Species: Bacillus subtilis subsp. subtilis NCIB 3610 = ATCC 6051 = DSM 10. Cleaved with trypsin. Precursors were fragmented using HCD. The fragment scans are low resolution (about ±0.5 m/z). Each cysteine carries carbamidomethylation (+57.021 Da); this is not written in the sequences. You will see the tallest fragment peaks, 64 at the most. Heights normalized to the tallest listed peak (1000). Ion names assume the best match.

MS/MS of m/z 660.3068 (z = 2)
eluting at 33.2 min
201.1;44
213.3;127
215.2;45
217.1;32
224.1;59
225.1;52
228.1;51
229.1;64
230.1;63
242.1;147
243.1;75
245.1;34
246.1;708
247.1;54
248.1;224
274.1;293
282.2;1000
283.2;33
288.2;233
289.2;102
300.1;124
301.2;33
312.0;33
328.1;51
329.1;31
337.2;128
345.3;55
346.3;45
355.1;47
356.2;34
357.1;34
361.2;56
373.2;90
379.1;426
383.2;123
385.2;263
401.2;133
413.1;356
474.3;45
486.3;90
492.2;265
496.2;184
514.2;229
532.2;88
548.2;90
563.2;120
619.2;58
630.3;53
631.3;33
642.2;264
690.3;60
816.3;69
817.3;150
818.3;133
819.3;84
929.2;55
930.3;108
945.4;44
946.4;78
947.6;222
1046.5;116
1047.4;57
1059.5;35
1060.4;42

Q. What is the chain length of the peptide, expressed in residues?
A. A total of 12 residues.

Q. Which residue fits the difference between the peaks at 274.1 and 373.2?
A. Peak-to-peak difference 99.1; matches valine (V), residue mass 99.1.

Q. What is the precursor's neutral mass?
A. 1318.599 Da, calculated as (m/z − 1.00728) × 2.

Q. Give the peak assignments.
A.
282.2  y3-H2O
246.1  a2
274.1  b2
947.6  y9
401.2  y4
300.1  y3
383.2  y4-H2O
1046.5  y10
548.2  y5
373.2  b3
819.3  y8
690.3  y7
619.2  y6
1047.4  y10 13C
345.3  a3
630.3  b5
355.1  b3-H2O
474.3  y9 2+

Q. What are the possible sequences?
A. CIVQEAAFTSHG (secure, 99%)